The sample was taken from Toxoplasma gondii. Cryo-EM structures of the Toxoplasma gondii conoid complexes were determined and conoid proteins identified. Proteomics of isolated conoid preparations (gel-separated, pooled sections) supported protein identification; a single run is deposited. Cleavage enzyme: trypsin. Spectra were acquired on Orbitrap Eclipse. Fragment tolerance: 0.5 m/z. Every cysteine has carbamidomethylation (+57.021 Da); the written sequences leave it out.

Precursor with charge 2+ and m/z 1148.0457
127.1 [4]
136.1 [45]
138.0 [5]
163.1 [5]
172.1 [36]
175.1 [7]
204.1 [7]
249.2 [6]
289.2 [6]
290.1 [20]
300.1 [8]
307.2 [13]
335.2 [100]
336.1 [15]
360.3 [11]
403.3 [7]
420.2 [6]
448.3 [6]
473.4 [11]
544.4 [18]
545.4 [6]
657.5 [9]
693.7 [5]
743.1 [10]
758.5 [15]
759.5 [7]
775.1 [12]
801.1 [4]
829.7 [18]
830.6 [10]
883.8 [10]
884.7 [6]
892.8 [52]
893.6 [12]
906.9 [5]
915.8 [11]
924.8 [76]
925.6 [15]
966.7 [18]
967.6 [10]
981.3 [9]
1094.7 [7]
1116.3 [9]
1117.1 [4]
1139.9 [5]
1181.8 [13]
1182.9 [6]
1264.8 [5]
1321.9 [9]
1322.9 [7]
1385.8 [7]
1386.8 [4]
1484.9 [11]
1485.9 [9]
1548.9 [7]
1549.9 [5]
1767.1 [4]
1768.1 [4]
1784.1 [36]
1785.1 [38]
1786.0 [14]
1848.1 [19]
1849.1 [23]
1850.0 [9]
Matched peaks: 175.1: y1, 289.2: y2, 360.3: y3, 473.4: y4, 544.4: y5, 657.5: y6, 758.5: y7, 829.7: y8, 966.7: y9, 1094.7: y10, 1181.8: y11, 1385.8: y13, 693.7: y13(2+), 1548.9: y14, 775.1: y14(2+), 1848.1: y17, 924.8: y17(2+), 981.3: y18(2+), 172.1: b2, 335.2: b3, 448.3: b4, 915.8: y17-18(2+), 307.2: a3, 420.2: a4, 136.1: Y immonium, 759.5: y7+i, 830.6: y8+i, 1182.9: y11+i, 1386.8: y13+i, 1549.9: y14+i, 1849.1: y17+i
Call: GNYIPSDYGM(+15.99)SQHATLALANR [99%]
Elemental formula: C98H151N29O33S
Precursor error: +0.8 ppm
Share of listed intensity explained: 59%
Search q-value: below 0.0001
Taxon: Toxoplasma gondii
Neutral mass: 2294.077 Da
Stretches of unproven order: G1-N2, P5-D7, G9-M10